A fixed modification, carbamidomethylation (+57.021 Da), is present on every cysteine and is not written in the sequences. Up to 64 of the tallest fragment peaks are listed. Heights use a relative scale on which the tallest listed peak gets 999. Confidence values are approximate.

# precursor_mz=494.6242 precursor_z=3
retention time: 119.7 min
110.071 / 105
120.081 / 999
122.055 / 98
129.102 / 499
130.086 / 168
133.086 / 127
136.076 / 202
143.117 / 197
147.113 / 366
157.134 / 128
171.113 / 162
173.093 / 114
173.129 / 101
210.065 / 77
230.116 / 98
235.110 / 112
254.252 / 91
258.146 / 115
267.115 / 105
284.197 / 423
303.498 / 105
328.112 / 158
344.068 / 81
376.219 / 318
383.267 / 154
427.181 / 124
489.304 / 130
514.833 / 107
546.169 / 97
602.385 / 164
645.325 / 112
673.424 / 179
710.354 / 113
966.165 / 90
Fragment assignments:
147.11 y(1) +K
376.22 y(3) +TQ
489.30 y(4) +I
602.39 y(5) +L
673.42 y(6) +A
171.11 b(2) +VA
284.20 b(3) +L
383.27 b(4) +V
129.10 y(1)-H2O
130.09 y(1)-NH3
258.15 y(2)-NH3
143.12 a(2)
328.11 internal-PDD
427.18 internal-VPDD
Peptide matches:
* VALVPDDVALITQK - favoured
* VALVPDDVALLTQK - outside chance
Observed mass: 1480.851 Da

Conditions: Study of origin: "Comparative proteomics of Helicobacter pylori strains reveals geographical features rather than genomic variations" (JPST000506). Protease used: trypsin.